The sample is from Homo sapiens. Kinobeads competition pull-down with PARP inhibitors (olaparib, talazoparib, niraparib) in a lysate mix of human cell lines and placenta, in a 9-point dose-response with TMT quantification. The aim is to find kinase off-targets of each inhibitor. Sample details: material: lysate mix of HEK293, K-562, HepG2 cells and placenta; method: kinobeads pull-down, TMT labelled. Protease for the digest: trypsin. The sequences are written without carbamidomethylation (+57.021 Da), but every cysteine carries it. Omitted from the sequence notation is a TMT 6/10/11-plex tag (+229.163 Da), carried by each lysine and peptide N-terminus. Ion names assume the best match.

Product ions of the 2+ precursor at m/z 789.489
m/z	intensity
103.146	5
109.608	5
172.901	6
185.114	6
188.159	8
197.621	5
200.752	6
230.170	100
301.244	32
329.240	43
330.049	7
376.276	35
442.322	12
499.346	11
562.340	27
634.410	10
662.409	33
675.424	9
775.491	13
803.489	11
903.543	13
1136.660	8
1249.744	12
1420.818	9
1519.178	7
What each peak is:
m/z 376.276: y1
m/z 562.340: y3
m/z 675.424: y4
m/z 803.489: y5
m/z 1136.660: y8
m/z 1249.744: y9
m/z 329.240: b1
m/z 442.322: b2
m/z 499.346: b3
m/z 662.409: b4
m/z 775.491: b5
m/z 903.543: b6
m/z 301.244: a1
m/z 634.410: a4
m/z 230.170: tag ion
Assignment: VLGYIQLGQ[+0.9840]K
Confidence: 98%
Mods: deamidation on Q9 | Elemental formula: C68[13C]8H126N14[15N]2O19 | Calculated monoisotopic mass: 1576.9594 Da | Cleavages seen: 8 of 9 | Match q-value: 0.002 | Organism: Homo sapiens | Observed mass: 1576.963 Da | Residues the ladder does not order: G8-Q9